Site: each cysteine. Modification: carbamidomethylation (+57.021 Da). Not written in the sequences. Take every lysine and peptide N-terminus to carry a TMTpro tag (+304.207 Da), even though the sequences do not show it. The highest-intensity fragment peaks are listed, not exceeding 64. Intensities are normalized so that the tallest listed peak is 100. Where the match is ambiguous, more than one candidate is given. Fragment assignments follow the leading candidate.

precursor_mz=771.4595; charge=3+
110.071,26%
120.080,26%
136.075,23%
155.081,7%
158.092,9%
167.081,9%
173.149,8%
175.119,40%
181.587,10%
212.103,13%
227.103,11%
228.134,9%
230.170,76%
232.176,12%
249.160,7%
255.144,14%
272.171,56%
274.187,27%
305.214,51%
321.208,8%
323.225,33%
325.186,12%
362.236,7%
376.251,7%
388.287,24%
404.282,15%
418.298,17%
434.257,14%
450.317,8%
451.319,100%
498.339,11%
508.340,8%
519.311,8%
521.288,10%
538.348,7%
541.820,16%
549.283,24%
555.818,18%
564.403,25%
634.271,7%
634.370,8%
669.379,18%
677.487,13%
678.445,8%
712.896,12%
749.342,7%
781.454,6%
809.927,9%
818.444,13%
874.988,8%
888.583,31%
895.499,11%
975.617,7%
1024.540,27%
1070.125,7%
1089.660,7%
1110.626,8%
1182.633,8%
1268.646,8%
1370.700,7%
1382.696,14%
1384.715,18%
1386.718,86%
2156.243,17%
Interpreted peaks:
451.319,y1
305.214,tag ion
888.583,y5
564.403,y2
549.283,b2
555.818,b4^2+
669.379,b6^2+
434.257,b1
818.444,b9^2+
677.487,y3
325.186,int(PNL)
712.896,b7^2+
521.288,a2
809.927,b9-NH3^2+
874.988,b10^2+
1110.626,b4
1089.660,y7
975.617,y6
Sequence: EDKEINSPNLLK
Chance of being right: 99%
Calculated mass: 2311.3569 Da
Explained intensity: 32%
Bond coverage: 9 of 11
Neutral mass: 2311.357 Da
Probably co-isolated: VDENGPELLPR/2 at m/z 771.93, with y1 175.119, y2 272.171, y4 498.339, b2 519.311, y7 781.454, y8 895.499, y9 1024.540

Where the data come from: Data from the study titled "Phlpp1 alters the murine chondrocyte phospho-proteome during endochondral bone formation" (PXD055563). Species sampled: Mus musculus. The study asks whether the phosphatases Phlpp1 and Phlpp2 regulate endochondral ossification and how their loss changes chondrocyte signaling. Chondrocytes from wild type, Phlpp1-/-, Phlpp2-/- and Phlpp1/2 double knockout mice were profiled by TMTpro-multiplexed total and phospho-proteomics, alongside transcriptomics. Experimental condition: material: chondrocytes; extract: total protein (unenriched); fraction: 05. Proteolytic enzyme: trypsin. Instrument used: Orbitrap Fusion Lumos.